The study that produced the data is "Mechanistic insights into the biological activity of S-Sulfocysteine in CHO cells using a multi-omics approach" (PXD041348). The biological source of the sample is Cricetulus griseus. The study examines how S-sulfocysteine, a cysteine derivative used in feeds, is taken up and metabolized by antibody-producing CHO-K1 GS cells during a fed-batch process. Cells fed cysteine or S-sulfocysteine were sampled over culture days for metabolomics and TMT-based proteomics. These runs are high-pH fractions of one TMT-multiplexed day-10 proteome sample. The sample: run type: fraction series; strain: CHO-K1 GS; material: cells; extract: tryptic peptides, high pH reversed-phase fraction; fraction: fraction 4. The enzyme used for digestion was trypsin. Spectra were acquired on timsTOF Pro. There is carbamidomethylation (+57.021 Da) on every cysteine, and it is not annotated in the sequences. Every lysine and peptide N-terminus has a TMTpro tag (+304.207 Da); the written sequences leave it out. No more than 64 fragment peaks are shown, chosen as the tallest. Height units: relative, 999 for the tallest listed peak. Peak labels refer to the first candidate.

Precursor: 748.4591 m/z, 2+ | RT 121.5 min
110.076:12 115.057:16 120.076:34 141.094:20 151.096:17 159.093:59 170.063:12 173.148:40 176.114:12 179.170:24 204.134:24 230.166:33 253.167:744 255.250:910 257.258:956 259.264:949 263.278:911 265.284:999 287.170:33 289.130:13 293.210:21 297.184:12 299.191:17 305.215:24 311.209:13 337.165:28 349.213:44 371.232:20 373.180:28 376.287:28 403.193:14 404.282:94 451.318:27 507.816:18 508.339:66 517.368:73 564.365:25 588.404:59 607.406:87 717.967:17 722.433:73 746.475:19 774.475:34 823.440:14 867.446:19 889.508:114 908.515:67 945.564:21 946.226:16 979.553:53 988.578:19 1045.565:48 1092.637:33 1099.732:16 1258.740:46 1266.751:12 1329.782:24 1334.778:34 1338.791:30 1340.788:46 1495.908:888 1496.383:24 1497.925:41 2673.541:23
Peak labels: y(1)+ at 451.32; y(2)+ at 508.34; y(3)+ at 607.41; y(4)+ at 722.43; y(5)+ at 908.52; y(6)+ at 979.55; y(7)+ at 1092.64; b(1)+ at 404.28; b(2)+ at 517.37; b(3)+ at 588.40; b(4)+ at 774.48; b(5)+ at 889.51; b(6)+ at 988.58; a(1)+ at 376.29; prec+ at 1495.91; Imm-W at 159.09; tag ion at 305.22
Ranking:
* VLAWDVGK, 0.90
Elemental formula: C58[13C]14H116N12[15N]4O17
Mass error: -1.3 ppm
Matched intensity: 22%
Backbone bonds with an ion: 7 of 7
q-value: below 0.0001
Protein: AP-3 complex subunit mu-1 (Ap3m1, A0A9J7HXA4)
Protein's organism: Cricetulus griseus